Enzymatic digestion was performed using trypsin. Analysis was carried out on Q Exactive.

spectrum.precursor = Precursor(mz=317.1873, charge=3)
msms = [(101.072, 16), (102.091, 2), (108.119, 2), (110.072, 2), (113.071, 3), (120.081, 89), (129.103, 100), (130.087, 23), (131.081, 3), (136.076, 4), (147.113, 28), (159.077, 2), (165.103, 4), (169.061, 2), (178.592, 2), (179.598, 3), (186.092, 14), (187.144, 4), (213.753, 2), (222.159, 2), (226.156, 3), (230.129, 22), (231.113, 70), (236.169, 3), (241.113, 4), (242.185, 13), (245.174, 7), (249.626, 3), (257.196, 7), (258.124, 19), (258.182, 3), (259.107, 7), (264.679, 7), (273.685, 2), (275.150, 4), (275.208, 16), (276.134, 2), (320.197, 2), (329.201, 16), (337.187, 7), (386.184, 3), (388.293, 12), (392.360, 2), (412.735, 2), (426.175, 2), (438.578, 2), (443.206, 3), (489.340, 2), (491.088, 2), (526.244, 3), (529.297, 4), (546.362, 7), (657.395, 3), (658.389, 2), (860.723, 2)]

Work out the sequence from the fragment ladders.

The precursor appears at m/z 317.1873 with charge 3+; its neutral mass is 948.540 Da.

y series, read from the C-terminus, starting from water plus a proton (19.018):
y1 147.113: +128.095 = K
y2 275.208: +128.095 = K
y3 388.293: +113.085 = L/I
y4 489.340: +101.047 = T
y5 546.362: +57.022 = G
Taking the last y ion from MH+ leaves 403.19 = a stretch that the mass alone does not identify

The steps fix [403.19 Da]GTLKK, where a mass stands for residues that they leave open. Any L could be I.

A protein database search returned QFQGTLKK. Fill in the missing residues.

The gap of 403.19 is QFQ, calculated 403.186.
Peptide mass: 948.539 Da (calculated).

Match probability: 0.99
Identified fragments: a1 at 101.07 | imm F at 120.08 | y1-H2O at 129.10 | y1-NH3 at 130.09 | int(GT-CO) at 131.08 | y1 at 147.11 | int(GT) at 159.08 | y4-H2O 2+ at 236.17 | int(LK) at 242.19 | y4 2+ at 245.17 | y2-H2O at 257.20 | b2-H2O at 258.12 | y2-NH3 at 258.18 | b2-NH3 at 259.11 | y5-H2O 2+ at 264.68 | y5 2+ at 273.69 | y2 at 275.21 | b2 at 276.13 | y6-NH3 2+ at 329.20 | b3-H2O at 386.18 | y3 at 388.29 | b4-H2O at 443.21 | y4 at 489.34 | y5 at 546.36 | y6-NH3 at 657.40